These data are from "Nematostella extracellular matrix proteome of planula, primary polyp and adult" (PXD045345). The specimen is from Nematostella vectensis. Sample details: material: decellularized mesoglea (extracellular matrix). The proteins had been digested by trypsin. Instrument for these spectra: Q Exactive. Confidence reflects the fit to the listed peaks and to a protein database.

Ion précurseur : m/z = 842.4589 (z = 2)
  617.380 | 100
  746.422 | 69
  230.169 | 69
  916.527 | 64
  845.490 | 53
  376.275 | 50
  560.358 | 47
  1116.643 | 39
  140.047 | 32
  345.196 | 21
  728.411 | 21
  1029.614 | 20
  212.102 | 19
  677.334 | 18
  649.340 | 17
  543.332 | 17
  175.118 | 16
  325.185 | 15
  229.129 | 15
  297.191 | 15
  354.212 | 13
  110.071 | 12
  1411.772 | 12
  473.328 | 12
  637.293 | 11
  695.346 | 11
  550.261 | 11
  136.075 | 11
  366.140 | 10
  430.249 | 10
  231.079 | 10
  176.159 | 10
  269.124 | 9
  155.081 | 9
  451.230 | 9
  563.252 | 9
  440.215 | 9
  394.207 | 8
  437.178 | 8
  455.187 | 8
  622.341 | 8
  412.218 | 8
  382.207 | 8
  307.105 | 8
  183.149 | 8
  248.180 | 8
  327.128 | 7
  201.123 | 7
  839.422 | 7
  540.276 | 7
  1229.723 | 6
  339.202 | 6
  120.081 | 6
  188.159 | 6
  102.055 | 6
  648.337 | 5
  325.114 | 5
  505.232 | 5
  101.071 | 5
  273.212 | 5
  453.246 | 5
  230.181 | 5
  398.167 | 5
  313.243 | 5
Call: DAGPGGLSLAVEGPSK[TMT6plex]
Probability: 0.99
Formula: C70[13C]4H123N18[15N]O25 | Precursor error: -0.6 ppm | Share of listed intensity explained: 63% | Cleavages seen: 10 of 15 | Measured neutral mass: 1682.903 Da
Fragment matches: 102.055 immonium E; 155.081 internal GP; 201.123 internal LS; 212.102 internal GPG; 230.169 cleaved tag; 269.124 internal GPGG; 325.185 internal PGGL; 376.275 y1; 398.167 b5; 412.218 internal PGGLS; 437.178 b6-18; 455.187 b6; 543.332 y3-17; 550.261 b7-18; 560.358 y3; 617.380 y4; 637.293 b8-18; 728.411 y5-18; 746.422 y5; 839.422 b10; 845.490 y6; 916.527 y7; 1029.614 y8; 1116.643 y9; 1229.723 y10